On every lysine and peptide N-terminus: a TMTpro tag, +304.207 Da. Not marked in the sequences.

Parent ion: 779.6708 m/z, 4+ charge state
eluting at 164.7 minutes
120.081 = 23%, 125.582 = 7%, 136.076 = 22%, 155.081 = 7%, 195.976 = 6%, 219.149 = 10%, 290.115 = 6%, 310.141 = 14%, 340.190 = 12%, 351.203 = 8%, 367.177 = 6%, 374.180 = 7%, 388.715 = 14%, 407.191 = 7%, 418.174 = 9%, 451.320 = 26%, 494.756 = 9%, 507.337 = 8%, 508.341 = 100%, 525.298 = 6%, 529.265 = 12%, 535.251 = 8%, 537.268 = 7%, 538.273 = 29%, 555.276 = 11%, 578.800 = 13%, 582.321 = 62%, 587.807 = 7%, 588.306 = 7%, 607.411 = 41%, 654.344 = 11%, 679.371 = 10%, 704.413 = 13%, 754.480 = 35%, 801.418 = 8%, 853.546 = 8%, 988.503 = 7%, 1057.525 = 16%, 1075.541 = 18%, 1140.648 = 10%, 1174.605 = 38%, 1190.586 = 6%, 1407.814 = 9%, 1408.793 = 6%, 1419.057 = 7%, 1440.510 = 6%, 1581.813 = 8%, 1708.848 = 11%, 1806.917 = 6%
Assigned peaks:
| m/z | ion |
|---|---|
| 451.320 | y1 +K |
| 508.341 | y2 +G |
| 607.411 | y3 +V |
| 754.480 | y4 +F |
| 853.546 | y5 +V |
| 1140.648 | y8 +GTE |
| 1407.814 | y11 +PGI |
| 704.413 | y11++ |
| 525.298 | b2 +YG |
| 582.321 | b3 +G |
| 679.371 | b4 +P |
| 988.503 | b7 +PPD |
| 1075.541 | b8 +S |
| 1174.605 | b9 +V |
| 1708.848 | b14 |
| 1057.525 | b8-H2O |
| 155.081 | internal GP |
| 310.141 | internal PPD |
| 407.191 | internal PPPD |
| 555.276 | internal PGIGTE |
| 120.081 | Imm-F |
| 136.076 | Imm-Y |
Sequences that fit:
1. YGGPPPDSVYSGVQPGIGTEVFVGK (0.99)
Chemical formula: C131[13C]14H221N29[15N]4O42 | Theoretical neutral mass: 3114.6523 Da | Matched intensity: 67% | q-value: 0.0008 | Taxon: Homo sapiens | Neutral mass: 3114.654 Da

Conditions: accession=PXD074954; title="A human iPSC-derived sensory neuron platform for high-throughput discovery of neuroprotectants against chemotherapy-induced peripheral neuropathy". The sample is from Homo sapiens. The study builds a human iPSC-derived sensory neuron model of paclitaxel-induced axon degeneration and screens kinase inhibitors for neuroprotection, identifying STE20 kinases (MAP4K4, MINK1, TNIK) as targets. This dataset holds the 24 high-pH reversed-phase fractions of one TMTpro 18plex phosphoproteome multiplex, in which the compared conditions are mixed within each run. Conditions of this sample: run type: fraction series; extract: Fe-NTA phosphopeptide enrichment; fraction: 1. Digested with trypsin. MS2 spectra: HCD, acquired on Orbitrap Ascend.